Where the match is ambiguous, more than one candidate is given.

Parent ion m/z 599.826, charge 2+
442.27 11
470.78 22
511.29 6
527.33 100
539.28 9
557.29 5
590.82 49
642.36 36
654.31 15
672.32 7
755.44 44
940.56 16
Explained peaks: 442.27 = y8++, 470.78 = y9++, 527.33 = y5, 539.28 = b5-H2O, 557.29 = b5, 590.82 = parent-H2O++, 642.36 = y6, 654.31 = b6-H2O, 672.32 = b6, 755.44 = y7, 940.56 = y9
Hits:
#1 EEGKLDPVVGR	99%
Modifications: none
Matched intensity: 98%
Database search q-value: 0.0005

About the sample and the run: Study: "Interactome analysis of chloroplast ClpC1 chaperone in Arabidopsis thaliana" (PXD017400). This one is from Arabidopsis thaliana. Experimental condition: material: rosette leaf, StrepTactin affinity eluate. Proteins were proteolysed with trypsin. Measurements were performed with Q Exactive as the instrument.